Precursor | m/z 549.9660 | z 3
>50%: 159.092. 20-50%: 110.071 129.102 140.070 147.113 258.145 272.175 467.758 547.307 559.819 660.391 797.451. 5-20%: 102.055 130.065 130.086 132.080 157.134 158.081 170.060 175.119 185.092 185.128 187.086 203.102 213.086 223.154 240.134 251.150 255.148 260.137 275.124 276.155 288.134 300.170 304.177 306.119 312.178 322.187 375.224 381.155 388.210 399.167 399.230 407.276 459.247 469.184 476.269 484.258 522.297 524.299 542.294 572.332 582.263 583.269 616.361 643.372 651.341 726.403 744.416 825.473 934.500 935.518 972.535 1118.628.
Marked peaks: 147.113 = y1 +K, 276.155 = y2 +E, 375.224 = y3 +V, 476.269 = y4 +T, 547.307 = y5 +A, 660.391 = y6 +I, 797.451 = y7 +H, 399.230 = y7++, 934.500 = y8 +H, 467.758 = y8++, 524.299 = y9++ +L, 1118.628 = y10 +A, 559.819 = y10++, 616.361 = y11++ +I, 129.102 = y1-H2O, 130.086 = y1-NH3, 258.145 = y2-H2O, 459.247 = y4-NH3, 322.187 = y6-NH3++, 213.086 = b2-H2O, 399.167 = b3-H2O, 542.294 = b9-H2O++, 102.055 = a1, 203.102 = a2, 157.134 = int. IA-CO, 185.128 = int. IA, 223.154 = int. LH-CO, 251.150 = int. LH, 260.137 = int. TW-CO, 272.175 = int. WI-CO, 275.124 = int. HH, 288.134 = int. TW, 300.170 = int. WI, 388.210 = int. LHH, 110.071 = imm(H), 159.092 = imm(W)
Potential peptides: {"ETWIALHHIATVEK": 0.99}
Error: -1.1 ppm
Intensity explained: 71%
Order not fixed by the main ion series: E1-W3

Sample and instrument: Recorded for this sample: run type: standard. Peptide fragmentation: HCD. Sample: chemically synthesised peptides.